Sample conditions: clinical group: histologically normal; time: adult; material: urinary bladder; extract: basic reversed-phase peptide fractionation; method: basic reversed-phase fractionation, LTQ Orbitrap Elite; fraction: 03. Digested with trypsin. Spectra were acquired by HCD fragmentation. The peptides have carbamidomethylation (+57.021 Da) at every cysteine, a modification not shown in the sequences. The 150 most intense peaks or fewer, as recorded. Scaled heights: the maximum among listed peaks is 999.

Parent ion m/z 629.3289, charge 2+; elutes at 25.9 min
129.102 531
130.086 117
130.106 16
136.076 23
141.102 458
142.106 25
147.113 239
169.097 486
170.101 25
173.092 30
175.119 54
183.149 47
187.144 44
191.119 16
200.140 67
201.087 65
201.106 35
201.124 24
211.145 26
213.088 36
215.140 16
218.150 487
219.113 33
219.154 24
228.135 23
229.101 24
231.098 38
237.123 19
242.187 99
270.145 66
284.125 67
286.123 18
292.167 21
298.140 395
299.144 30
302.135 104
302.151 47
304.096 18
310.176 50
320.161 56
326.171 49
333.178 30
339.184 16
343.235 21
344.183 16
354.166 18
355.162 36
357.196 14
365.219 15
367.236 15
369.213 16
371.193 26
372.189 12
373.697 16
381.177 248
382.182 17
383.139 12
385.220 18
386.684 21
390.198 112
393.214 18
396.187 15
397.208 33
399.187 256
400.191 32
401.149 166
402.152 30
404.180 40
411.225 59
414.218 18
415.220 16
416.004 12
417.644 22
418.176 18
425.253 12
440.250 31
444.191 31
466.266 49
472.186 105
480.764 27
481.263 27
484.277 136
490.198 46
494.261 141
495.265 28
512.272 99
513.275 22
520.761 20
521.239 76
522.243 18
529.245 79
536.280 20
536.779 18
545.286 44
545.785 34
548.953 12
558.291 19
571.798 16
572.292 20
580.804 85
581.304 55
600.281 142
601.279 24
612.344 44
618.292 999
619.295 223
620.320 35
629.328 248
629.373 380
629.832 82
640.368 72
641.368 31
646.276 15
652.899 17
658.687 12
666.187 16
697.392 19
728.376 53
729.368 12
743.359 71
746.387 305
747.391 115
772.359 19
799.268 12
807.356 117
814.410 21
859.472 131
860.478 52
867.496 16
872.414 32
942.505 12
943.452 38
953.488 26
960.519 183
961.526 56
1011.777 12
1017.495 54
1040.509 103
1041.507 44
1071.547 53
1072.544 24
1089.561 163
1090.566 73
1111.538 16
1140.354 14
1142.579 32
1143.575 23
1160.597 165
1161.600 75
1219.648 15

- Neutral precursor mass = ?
  1256.643 Da, found by subtracting 1.00728 from the m/z and multiplying the difference by 2.

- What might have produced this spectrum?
  PAETLKPMGN(deam)AK, firm, 99%

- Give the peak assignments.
  * 147.113 = y1+
* 218.150 = y2+
* 333.178 = y3+
* 390.198 = y4+
* 521.239 = y5+
* 618.292 = y6+
* 746.387 = y7+
* 373.697 = y7++
* 859.472 = y8+
* 960.519 = y9+
* 480.764 = y9++
* 1089.561 = y10+
* 545.286 = y10++
* 1160.597 = y11+
* 580.804 = y11++
* 169.097 = b2+
* 298.140 = b3+
* 399.187 = b4+
* 512.272 = b5+
* 640.368 = b6+
* 369.213 = b7++
* 1040.509 = b10+
* 520.761 = b10++
* 1111.538 = b11+
* 129.102 = y1-H2O+
* 130.086 = y1-NH3+
* 200.140 = y2-H2O+
* 201.124 = y2-NH3+
* 372.189 = y4-H2O+
* 729.368 = y7-NH3+
* 942.505 = y9-H2O+
* 1071.547 = y10-H2O+
* 536.280 = y10-H2O++
* 1142.579 = y11-H2O+
* 571.798 = y11-H2O++
* 572.292 = y11-NH3++
* 381.177 = b4-H2O+
* 494.261 = b5-H2O+
* 141.102 = a2+
* 270.145 = a3+
* 371.193 = a4+
* 484.277 = a5+
* 620.320 = parent-H2O++
* 629.328 = parent++
* 173.092 = AE-CO internal
* 187.144 = TL-CO internal
* 201.087 = AE internal
* 201.106 = PM-CO internal
* 213.088 = ET-H2O internal
* 215.140 = TL internal
* 229.101 = PM internal
* 231.098 = ET internal
* 242.187 = LK internal
* 284.125 = AET-H2O internal
* 286.123 = PMG internal
* 302.135 = AET internal
* 304.096 = MGN(deam) internal
* 326.171 = ETL-H2O internal
* 343.235 = TLK internal
* 344.183 = ETL internal
* 357.196 = KPM internal
* 401.149 = PMGN(deam) internal
* 414.218 = KPMG internal
* 415.220 = AETL internal
* 472.186 = PMGN(deam)A internal
* 130.106 = y1-H2O+ 13C
* 142.106 = a2+ 13C
* 170.101 = b2+ 13C
* 219.154 = y2+ 13C
* 299.144 = b3+ 13C
* 382.182 = b4-H2O+ 13C
* 400.191 = b4+ 13C
* 402.152 = PMGN(deam) internal 13C
* 481.263 = y9++ 13C
* 495.265 = b5-H2O+ 13C
* 513.275 = b5+ 13C
* 522.243 = y5+ 13C
* 536.779 = y10-H2O++ 13C
* 545.785 = y10++ 13C
* 581.304 = y11++ 13C
* 619.295 = y6+ 13C
* 629.832 = parent++ 13C
* 641.368 = b6+ 13C
* 747.391 = y7+ 13C
* 860.478 = y8+ 13C
* 961.526 = y9+ 13C
* 1041.507 = b10+ 13C
* 1072.544 = y10-H2O+ 13C
* 1090.566 = y10+ 13C
* 1143.575 = y11-H2O+ 13C
* 1161.600 = y11+ 13C

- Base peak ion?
  Ion: y6+. m/z: 618.292. Corresponds to the last 6 residues (PMGNAK), charge 1+.